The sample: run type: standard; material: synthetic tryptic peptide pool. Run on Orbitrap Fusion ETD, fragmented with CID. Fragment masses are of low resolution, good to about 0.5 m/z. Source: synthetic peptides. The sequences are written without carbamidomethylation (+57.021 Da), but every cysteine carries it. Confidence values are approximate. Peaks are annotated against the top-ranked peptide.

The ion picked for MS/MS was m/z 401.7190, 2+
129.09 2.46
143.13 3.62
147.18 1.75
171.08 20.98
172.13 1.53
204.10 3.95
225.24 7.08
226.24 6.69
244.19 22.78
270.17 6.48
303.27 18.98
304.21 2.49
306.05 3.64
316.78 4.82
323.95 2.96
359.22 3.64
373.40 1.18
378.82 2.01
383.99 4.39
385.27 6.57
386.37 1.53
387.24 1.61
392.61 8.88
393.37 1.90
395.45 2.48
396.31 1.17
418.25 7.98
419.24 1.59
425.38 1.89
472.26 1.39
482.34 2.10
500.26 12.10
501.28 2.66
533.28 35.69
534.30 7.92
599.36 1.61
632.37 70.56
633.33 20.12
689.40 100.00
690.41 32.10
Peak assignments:
147.18	y1+ +K
204.10	y2+ +G
303.27	y3+ +V
418.25	y4+ +D
533.28	y5+ +D
632.37	y6+ +V
316.78	y6++
689.40	y7+ +G
171.08	b2+ +IG
270.17	b3+ +V
385.27	b4+ +D
500.26	b5+ +D
599.36	b6+ +V
129.09	y1-H2O+
482.34	b5-H2O+
143.13	a2+
392.61	prec-H2O++
386.37	b4+ isotope
419.24	y4+ isotope
501.28	b5+ isotope
534.30	y5+ isotope
633.33	y6+ isotope
690.41	y7+ isotope
Candidate sequences:
1. IGVDDVGK | 99%
PTMs: none
Calculated mass: 801.4232 Da
Matched intensity: 84%
Cleavages seen: 7 of 7
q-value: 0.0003
Neutral mass: 801.423 Da
Cleavage: one end was not made by the enzyme
Order not fixed by the main ion series: none